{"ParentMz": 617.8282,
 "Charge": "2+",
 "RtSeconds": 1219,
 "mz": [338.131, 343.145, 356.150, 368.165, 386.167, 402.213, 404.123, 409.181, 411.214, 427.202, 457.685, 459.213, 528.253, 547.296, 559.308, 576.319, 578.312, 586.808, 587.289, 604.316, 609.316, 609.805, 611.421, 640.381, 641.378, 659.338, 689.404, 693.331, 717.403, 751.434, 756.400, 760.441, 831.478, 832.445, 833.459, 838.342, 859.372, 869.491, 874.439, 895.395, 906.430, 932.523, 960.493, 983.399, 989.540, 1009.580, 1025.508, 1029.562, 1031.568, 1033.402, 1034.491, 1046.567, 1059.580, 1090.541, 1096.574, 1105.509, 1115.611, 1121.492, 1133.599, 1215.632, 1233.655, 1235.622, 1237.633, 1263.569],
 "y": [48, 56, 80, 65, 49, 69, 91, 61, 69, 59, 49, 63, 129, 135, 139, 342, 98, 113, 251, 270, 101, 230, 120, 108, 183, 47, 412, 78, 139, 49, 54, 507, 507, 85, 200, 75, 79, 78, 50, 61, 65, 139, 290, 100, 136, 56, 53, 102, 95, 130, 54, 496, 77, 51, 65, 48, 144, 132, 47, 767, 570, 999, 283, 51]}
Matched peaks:
* 576.319 = y5
* 689.404 = y6
* 760.441 = y7
* 831.478 = y8
* 932.523 = y9
* 989.540 = y10
* 1046.567 = y11
* 1133.599 = y12
* 659.338 = b8
* 386.167 = b5-H2O
* 609.316 = precursor-NH3++
Rank 1: TSGGTAALGC(cam)LVK 0.99
Precursor mass error: +2.5 ppm
Stretches of unproven order: G9-K13

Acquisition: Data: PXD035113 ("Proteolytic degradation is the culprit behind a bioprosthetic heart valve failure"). Sample species: Homo sapiens. The proteins were cleaved with trypsin. Data acquired on maXis.